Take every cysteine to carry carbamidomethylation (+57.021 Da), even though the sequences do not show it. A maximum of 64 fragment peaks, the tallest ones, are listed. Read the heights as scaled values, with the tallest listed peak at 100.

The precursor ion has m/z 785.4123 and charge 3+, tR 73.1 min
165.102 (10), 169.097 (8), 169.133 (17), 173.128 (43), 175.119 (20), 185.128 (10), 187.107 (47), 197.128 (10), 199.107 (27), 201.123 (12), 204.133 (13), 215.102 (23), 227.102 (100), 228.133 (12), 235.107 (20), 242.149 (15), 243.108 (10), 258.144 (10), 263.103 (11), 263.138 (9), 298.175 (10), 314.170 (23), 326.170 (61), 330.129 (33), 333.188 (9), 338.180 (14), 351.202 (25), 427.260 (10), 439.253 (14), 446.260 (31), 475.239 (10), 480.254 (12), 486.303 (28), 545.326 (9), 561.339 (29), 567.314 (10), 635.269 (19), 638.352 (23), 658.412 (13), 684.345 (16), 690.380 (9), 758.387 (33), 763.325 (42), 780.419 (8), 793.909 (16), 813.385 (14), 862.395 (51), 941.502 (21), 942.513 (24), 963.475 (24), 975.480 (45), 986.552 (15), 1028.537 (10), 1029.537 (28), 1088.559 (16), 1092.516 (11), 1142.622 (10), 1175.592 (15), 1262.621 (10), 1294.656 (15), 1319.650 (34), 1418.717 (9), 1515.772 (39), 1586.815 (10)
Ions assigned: y1+ 175.12, y2+ 338.18, y3+ 475.24, y4+ 635.27, y5+ 763.33, y6+ 862.40, y7+ 975.48, y8+ 1088.56, y9+ 1175.59, y10+ 1262.62, y11+ 1319.65, y12+ 1418.72, y13+ 1515.77, y13++ 758.39, y14+ 1586.82, y14++ 793.91, y18++ 1028.54, b2+ 201.12, b3+ 298.18, a2+ 173.13, internal PEV 326.17, internal LPEV 439.25, internal PEVLQ 567.31, internal PEVLQA 638.35
Potential peptides:
#1 SLPEVLQAPVGSSILVQCHYR via the M+1 peak	0.85
Mods: only the fixed ones
Chemical formula: C104H169N29O31S
Theoretical neutral mass: 2352.2260 Da
Species: Homo sapiens
Neutral mass: 2353.215 Da (M+1 peak)
Order not shown by the fragments: S1-L2, E4-Q7

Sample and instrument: The sample is from Homo sapiens. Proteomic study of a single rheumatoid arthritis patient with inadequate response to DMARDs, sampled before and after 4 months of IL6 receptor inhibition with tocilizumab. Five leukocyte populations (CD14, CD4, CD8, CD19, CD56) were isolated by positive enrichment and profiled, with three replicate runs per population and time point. Experimental condition: clinical group: rheumatoid arthritis; material: CD4+ T cells; method: LC-MS/MS Q Exactive. These are HCD spectra.